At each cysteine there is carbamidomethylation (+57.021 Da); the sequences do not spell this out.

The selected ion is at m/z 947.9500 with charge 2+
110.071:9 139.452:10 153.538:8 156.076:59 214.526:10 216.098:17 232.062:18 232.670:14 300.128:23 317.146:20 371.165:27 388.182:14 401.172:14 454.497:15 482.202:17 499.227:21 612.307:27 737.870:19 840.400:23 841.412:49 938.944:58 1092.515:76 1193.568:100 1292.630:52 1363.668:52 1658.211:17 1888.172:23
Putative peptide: SQTSQAVTGGHTQIQAGSH
ID confidence: 0.99
Modified residues: none
Error: -3.9 ppm
Backbone bonds with an ion: 12 of 18
Protein's organism: Homo sapiens
Neutral mass: 1893.885 Da
Residues whose order the peaks leave open: S1-Q2, S4-Q5, G9-H11, T12-Q13, G17-S18
What each peak is: 1193.568 = y(12); 1092.515 = y(11); 156.076 = y(1); 938.944 = precursor-H2O++; 1292.630 = y(13); 1363.668 = y(14); 841.412 = y(8); 612.307 = y(6); 371.165 = y(4); 300.128 = y(3); 840.400 = y(17)++; 499.227 = y(5); 317.146 = b(3); 482.202 = y(5)-NH3; 216.098 = b(2); 388.182 = int TSQA; 110.071 = immonium H

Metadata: The sample comes from Homo sapiens. Precursor fragmentation: HCD.